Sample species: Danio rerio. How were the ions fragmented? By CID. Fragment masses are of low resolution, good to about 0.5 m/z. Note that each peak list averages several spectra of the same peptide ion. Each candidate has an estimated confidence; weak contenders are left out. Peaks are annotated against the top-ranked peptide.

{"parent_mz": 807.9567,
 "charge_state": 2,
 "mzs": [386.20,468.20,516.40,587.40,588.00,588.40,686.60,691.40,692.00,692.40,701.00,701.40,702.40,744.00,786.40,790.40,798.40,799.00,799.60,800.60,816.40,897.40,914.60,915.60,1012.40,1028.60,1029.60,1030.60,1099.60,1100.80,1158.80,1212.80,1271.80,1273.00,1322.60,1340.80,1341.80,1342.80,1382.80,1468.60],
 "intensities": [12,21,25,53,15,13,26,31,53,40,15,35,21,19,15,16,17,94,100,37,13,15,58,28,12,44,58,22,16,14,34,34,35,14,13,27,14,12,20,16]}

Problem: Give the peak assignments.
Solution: 386.20 [y3-NH3] | 516.40 [y4] | 587.40 [y5] | 686.60 [y6] | 701.40 [b6] | 702.40 [b6 isotope] | 798.40 [b7-H2O] | 799.00 [p-H2O++] | 799.60 [y7] | 800.60 [y7 isotope] | 816.40 [b7] | 914.60 [y8] | 915.60 [y8 isotope] | 1028.60 [b9] | 1029.60 [y9] | 1030.60 [y9 isotope] | 1099.60 [b10] | 1158.80 [y10] | 1212.80 [b11] | 1271.80 [y11] | 1273.00 [y11 isotope] | 1340.80 [b12] | 1341.80 [b12 isotope] | 1382.80 [y12-NH3]

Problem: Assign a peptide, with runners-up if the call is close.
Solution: SKQLEDDLVALQKK
Estimated confidence: near certain, 98%

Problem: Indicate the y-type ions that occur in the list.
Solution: y4, y5, y6, y7, y8, y9, y10 and y11.